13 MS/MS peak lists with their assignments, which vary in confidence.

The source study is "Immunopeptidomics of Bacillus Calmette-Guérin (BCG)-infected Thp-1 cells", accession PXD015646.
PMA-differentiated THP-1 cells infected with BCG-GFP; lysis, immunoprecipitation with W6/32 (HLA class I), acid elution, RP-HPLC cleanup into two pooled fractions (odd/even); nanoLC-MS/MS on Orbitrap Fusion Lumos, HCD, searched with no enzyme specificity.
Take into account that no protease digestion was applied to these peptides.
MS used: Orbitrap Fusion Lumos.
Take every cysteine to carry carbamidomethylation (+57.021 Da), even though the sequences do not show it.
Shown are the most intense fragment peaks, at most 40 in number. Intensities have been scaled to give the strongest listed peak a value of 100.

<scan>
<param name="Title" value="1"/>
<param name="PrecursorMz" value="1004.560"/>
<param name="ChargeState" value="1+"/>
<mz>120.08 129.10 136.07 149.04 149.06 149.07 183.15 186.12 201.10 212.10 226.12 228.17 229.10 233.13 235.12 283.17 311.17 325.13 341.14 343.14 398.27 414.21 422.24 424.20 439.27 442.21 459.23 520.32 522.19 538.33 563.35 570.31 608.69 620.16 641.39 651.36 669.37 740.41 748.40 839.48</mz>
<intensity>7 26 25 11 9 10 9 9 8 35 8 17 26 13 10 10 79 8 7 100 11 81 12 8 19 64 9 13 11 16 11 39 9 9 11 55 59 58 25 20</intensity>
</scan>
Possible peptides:
1. MPNVKVAVF, very strong
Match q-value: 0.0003
Fragment annotation: 563.35 is y5 | 229.10 is b2 | 343.14 is b3 | 442.21 is b4 | 570.31 is b5 | 669.37 is b6 | 740.41 is b7 | 839.48 is b8 | 424.20 is b4-H2O | 651.36 is b6-H2O | 201.10 is a2 | 414.21 is a4 | 212.10 is internal PN | 228.17 is internal VK | 311.17 is internal PNV | 398.27 is internal VKVA | 439.27 is internal PNVK | 538.33 is internal PNVKV | 120.08 is imm F

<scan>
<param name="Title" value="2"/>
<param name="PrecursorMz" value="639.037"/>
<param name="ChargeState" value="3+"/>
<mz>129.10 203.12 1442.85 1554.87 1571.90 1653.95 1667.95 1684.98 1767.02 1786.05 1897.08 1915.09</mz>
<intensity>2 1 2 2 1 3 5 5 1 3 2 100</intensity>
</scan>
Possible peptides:
1. MVIEYARLRGIRVLPE, weak
2. KSKELSRKQSQQLELL, very weak
Fragment annotation, assuming the first: 1442.85 is y12 | 1571.90 is y13 | 1684.98 is y14 | 1554.87 is y13-NH3 | 1667.95 is y14-NH3 | 1767.02 is y15-NH3 | 1653.95 is b14-NH3 | 203.12 is a2 | 1915.09 is precursor

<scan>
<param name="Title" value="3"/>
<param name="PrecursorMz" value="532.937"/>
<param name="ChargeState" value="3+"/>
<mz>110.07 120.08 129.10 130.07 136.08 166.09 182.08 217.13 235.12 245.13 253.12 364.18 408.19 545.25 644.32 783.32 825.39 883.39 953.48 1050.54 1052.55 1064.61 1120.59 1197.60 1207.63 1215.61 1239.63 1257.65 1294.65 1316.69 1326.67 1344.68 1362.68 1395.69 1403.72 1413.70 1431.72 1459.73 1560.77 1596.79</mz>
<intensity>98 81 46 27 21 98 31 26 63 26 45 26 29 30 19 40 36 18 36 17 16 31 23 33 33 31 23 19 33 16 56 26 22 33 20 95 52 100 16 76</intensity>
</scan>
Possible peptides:
1. HPFYVKNKGWSSF, very strong
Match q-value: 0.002
Fragment annotation: 166.09 is y1 | 253.12 is y2 | 825.39 is y7 | 953.48 is y8 | 1052.55 is y9 | 1215.61 is y10 | 1362.68 is y11 | 1459.73 is y12 | 235.12 is b2 | 545.25 is b4 | 644.32 is b5 | 1257.65 is b10 | 1344.68 is b11 | 1431.72 is b12 | 1197.60 is y10-H2O | 364.18 is b3-H2O | 1239.63 is b10-H2O | 1326.67 is b11-H2O | 1413.70 is b12-H2O | 1316.69 is a11 | 1403.72 is a12 | 1596.79 is precursor | 217.13 is internal PF-CO | 245.13 is internal PF | 408.19 is internal PFY | 110.07 is imm H | 120.08 is imm F | 136.08 is imm Y

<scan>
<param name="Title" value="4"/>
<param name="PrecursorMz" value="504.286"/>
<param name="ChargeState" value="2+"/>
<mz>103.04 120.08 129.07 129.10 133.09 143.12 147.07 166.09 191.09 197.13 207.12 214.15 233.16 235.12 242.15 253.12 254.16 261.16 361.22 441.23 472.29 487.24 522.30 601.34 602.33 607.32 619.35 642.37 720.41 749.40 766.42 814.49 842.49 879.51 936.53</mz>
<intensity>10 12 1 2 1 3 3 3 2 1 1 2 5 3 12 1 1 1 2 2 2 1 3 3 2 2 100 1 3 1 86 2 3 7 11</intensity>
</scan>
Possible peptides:
1. AGIFPRLSF, very strong
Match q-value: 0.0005
Fragment annotation: 166.09 is y1 | 253.12 is y2 | 522.30 is y4 | 619.35 is y5 | 766.42 is y6 | 879.51 is y7 | 936.53 is y8 | 129.07 is b2 | 242.15 is b3 | 642.37 is b6 | 842.49 is b8 | 601.34 is y5-H2O | 602.33 is y5-NH3 | 214.15 is a3 | 814.49 is a8 | 233.16 is internal IF-CO | 254.16 is internal PR | 261.16 is internal IF | 120.08 is imm F

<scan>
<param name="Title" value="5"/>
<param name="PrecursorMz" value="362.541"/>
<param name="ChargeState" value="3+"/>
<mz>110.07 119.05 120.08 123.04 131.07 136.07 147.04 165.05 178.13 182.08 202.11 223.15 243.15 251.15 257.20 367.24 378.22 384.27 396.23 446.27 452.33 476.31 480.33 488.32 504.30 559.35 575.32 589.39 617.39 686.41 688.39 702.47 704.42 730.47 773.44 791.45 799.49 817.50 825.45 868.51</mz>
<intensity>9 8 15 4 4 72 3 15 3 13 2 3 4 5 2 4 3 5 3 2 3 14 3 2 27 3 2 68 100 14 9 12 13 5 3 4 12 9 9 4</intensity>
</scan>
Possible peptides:
1. LPRLHISSY, very strong
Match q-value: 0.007
Fragment annotation: 182.08 is y1 | 367.24 is b3 | 480.33 is b4 | 617.39 is b5 | 730.47 is b6 | 817.50 is b7 | 799.49 is b7-H2O | 452.33 is a4 | 589.39 is a5 | 702.47 is a6 | 223.15 is internal LH-CO | 251.15 is internal LH | 504.30 is internal PRLH | 704.42 is internal PRLHIS | 110.07 is imm H | 136.07 is imm Y

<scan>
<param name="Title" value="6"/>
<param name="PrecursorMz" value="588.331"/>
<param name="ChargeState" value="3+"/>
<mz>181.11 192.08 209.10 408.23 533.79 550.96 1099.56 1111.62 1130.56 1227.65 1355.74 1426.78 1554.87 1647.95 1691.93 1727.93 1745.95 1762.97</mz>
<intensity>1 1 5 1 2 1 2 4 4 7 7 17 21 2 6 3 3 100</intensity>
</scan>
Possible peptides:
1. AHKAKKAAPGAAGSRRAD, strong
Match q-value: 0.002
Fragment annotation: 1099.56 is y12 | 1227.65 is y13 | 1355.74 is y14 | 1426.78 is y15 | 1554.87 is y16 | 1691.93 is y17 | 209.10 is b2 | 408.23 is b4 | 181.11 is a2 | 1762.97 is precursor

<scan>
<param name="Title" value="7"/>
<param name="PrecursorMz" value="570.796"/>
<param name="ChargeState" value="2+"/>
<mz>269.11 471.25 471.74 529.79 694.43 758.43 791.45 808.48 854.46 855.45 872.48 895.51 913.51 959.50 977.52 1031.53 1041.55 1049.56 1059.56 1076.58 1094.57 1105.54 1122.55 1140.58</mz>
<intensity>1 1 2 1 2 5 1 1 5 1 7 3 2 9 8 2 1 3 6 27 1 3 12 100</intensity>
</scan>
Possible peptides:
1. M[+15.9949]PRKTKNSY, strong
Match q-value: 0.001
Fragment annotation: 269.11 is y2 | 758.43 is b6 | 872.48 is b7 | 959.50 is b8 | 694.43 is b6-CH4SO | 808.48 is b7-CH4SO | 854.46 is b7-H2O | 855.45 is b7-NH3 | 895.51 is b8-CH4SO | 471.25 is b8-H2O++ | 471.74 is b8-NH3++ | 1140.58 is precursor

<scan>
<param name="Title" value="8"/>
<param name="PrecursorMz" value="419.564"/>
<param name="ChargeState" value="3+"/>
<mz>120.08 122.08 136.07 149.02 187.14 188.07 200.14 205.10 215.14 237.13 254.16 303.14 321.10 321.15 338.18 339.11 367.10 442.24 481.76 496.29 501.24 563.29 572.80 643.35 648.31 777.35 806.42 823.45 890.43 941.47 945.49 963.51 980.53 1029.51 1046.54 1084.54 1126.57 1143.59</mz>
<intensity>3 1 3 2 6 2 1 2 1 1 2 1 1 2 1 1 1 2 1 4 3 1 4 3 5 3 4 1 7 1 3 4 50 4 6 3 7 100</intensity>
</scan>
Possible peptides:
1. LPRLEFYRY, very strong
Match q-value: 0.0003
Fragment annotation: 338.18 is y2 | 501.24 is y3 | 648.31 is y4 | 777.35 is y5 | 890.43 is y6 | 1046.54 is y7 | 1143.59 is y8 | 321.15 is y2-NH3 | 1029.51 is y7-NH3 | 1126.57 is y8-NH3 | 563.29 is y8-H2O++ | 254.16 is internal PR | 496.29 is internal PRLE | 643.35 is internal PRLEF | 806.42 is internal PRLEFY | 120.08 is imm F | 136.07 is imm Y

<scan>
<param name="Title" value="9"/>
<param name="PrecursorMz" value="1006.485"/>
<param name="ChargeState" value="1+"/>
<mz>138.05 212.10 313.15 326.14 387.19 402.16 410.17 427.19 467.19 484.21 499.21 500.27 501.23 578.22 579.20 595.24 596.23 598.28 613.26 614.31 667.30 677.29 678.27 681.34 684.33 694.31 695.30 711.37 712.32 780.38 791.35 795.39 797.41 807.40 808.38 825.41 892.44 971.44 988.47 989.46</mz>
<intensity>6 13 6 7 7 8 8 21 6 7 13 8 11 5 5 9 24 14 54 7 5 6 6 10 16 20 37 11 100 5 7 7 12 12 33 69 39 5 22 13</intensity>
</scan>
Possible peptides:
1. NPNTGEVLY, very strong
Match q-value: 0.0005
Fragment annotation: 681.34 is y6 | 795.39 is y7 | 892.44 is y8 | 212.10 is b2 | 326.14 is b3 | 427.19 is b4 | 484.21 is b5 | 613.26 is b6 | 712.32 is b7 | 825.41 is b8 | 410.17 is b4-NH3 | 467.19 is b5-NH3 | 595.24 is b6-H2O | 596.23 is b6-NH3 | 694.31 is b7-H2O | 695.30 is b7-NH3 | 807.40 is b8-H2O | 808.38 is b8-NH3 | 684.33 is a7 | 797.41 is a8 | 988.47 is precursor-H2O | 989.46 is precursor-NH3 | 313.15 is internal PNT | 387.19 is internal TGEV | 402.16 is internal NTGE | 499.21 is internal PNTGE | 598.28 is internal PNTGEV

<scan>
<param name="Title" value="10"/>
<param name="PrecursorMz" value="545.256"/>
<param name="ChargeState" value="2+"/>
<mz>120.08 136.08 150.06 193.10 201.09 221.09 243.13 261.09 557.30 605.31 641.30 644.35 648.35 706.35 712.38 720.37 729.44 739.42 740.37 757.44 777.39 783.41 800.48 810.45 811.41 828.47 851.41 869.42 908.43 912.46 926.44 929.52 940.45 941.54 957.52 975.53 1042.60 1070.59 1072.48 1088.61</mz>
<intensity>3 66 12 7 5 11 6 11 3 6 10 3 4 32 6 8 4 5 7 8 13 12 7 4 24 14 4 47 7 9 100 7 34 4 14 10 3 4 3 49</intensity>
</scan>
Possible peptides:
1. YGYTRVAEM, very strong
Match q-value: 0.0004
Fragment annotation: 150.06 is y1 | 605.31 is y5 | 706.35 is y6 | 869.42 is y7 | 926.44 is y8 | 221.09 is b2 | 641.30 is b5 | 740.37 is b6 | 811.41 is b7 | 940.45 is b8 | 261.09 is y2-H2O | 851.41 is y7-H2O | 908.43 is y8-H2O | 193.10 is a2 | 712.38 is a6 | 783.41 is a7 | 912.46 is a8 | 201.09 is internal AE | 136.08 is imm Y

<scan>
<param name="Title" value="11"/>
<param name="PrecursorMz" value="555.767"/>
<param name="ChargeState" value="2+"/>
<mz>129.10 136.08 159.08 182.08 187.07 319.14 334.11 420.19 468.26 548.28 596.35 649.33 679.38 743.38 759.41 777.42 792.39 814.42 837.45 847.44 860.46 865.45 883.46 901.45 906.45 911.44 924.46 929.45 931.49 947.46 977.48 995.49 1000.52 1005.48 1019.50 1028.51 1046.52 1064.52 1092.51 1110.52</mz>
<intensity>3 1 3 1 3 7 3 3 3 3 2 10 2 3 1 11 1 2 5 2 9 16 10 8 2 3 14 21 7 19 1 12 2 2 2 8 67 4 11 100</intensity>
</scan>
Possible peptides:
1. DAM[+15.9949]KTKTHY, very strong
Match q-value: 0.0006
Fragment annotation: 182.08 is y1 | 319.14 is y2 | 420.19 is y3 | 548.28 is y4 | 649.33 is y5 | 777.42 is y6 | 924.46 is y7 | 995.49 is y8 | 187.07 is b2 | 334.11 is b3 | 792.39 is b7 | 929.45 is b8 | 759.41 is y6-H2O | 860.46 is y7-CH4SO | 906.45 is y7-H2O | 931.49 is y8-CH4SO | 977.48 is y8-H2O | 865.45 is b8-CH4SO | 911.44 is b8-H2O | 159.08 is a2 | 901.45 is a8 | 1110.52 is precursor | 468.26 is internal TKTH | 136.08 is imm Y

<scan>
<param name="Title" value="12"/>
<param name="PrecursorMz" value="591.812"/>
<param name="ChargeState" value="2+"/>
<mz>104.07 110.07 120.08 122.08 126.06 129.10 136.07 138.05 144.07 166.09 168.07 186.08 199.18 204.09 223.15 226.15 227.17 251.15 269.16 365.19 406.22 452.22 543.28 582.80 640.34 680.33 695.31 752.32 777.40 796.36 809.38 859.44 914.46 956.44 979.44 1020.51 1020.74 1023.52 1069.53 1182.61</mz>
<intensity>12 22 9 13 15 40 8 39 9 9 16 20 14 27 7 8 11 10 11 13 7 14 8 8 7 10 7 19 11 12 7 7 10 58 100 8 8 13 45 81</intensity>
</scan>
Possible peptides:
1. LLFEHHHHL, very strong
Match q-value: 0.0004
Fragment annotation: 269.16 is y2 | 406.22 is y3 | 543.28 is y4 | 680.33 is y5 | 809.38 is y6 | 956.44 is y7 | 1069.53 is y8 | 227.17 is b2 | 640.34 is b5 | 777.40 is b6 | 914.46 is b7 | 251.15 is y2-H2O | 199.18 is a2 | 582.80 is precursor-H2O++ | 1182.61 is precursor | 110.07 is imm H | 120.08 is imm F

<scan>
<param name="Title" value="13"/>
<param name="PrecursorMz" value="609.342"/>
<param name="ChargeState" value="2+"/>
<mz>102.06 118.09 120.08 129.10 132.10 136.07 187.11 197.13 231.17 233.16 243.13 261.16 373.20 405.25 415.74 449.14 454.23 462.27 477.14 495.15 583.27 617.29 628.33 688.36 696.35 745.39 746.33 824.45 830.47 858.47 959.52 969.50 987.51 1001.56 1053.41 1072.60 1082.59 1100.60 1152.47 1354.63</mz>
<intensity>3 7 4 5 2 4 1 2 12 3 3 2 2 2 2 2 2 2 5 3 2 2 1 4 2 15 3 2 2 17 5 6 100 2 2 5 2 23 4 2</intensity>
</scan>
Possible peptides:
1. KLYGPEGLELV, very strong
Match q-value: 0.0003
Fragment annotation: 118.09 is y1 | 231.17 is y2 | 405.25 is b3 | 462.27 is b4 | 688.36 is b6 | 745.39 is b7 | 373.20 is b7++ | 858.47 is b8 | 987.51 is b9 | 1100.60 is b10 | 969.50 is b9-H2O | 1082.59 is b10-H2O | 830.47 is a8 | 959.52 is a9 | 1072.60 is a10 | 243.13 is internal LE | 102.06 is imm E | 136.07 is imm Y